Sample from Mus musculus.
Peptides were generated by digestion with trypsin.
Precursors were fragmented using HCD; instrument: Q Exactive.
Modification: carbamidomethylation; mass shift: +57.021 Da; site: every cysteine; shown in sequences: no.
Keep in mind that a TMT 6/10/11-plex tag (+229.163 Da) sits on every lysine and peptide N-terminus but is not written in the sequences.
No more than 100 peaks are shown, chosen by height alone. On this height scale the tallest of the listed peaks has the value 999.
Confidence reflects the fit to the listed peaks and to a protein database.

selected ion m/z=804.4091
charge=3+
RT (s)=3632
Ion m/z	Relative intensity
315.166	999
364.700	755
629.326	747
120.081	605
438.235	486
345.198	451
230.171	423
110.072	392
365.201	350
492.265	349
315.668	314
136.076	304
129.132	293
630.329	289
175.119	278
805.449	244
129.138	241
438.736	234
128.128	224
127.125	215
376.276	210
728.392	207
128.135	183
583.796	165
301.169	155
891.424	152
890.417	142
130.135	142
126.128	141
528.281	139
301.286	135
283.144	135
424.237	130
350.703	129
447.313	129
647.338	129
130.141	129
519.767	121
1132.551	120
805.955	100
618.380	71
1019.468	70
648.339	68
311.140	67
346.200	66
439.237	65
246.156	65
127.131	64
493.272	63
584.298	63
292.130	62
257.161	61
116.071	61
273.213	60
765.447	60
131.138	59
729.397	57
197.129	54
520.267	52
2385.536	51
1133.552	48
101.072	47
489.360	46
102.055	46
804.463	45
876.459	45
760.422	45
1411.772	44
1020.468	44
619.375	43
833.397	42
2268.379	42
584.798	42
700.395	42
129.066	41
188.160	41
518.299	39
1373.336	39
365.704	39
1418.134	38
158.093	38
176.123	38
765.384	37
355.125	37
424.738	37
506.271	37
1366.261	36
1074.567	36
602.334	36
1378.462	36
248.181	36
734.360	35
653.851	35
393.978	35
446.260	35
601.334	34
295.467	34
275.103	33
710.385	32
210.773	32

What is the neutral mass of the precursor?
Computed: 2410.205 Da. Method: (m/z − 1.00728) × 3.

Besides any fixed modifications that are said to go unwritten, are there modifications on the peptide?
Yes. Mods: deamidation on N1.

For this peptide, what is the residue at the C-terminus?
Arginine (R).

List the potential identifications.
N(+0.98)FHVFYQLLEGGEEETLR, 0.99

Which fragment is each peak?
101.072 is immonium Q; 102.055 is immonium E; 110.072 is immonium H; 120.081 is immonium F; 126.128 is reporter; 127.125 is reporter; 127.131 is reporter; 128.128 is reporter; 128.135 is reporter; 129.132 is reporter; 129.138 is reporter; 130.135 is reporter; 130.141 is reporter; 131.138 is reporter; 136.076 is immonium Y; 158.093 is y1-NH3; 175.119 is y1; 176.123 is y1 M+1; 230.171 is cleaved tag; 283.144 is int(FY-CO); 292.130 is int(YQ); 311.140 is int(FY); 315.166 is b3++; 315.668 is b3++ M+1; 345.198 is b1; 346.200 is b1 M+1; 364.700 is b4++; 365.201 is b4++ M+1; 365.704 is b4++ M+2; 438.235 is b5++; 438.736 is b5++ M+1; 439.237 is b5++ M+2; 492.265 is b2; 493.272 is b2 M+1; 518.299 is y4; 519.767 is b6++; 520.267 is b6++ M+1; 583.796 is b7++; 584.298 is b7++ M+1; 584.798 is b7++ M+2; 601.334 is a3; 629.326 is b3; 630.329 is b3 M+1; 647.338 is y5; 648.339 is y5 M+1; 700.395 is a4; 710.385 is b4-H2O; 728.392 is b4; 729.397 is b4 M+1; 833.397 is y7; 890.417 is y8; 891.424 is y8 M+1; 1019.468 is y9; 1020.468 is y9 M+1; 1132.551 is y10; 1133.552 is y10 M+1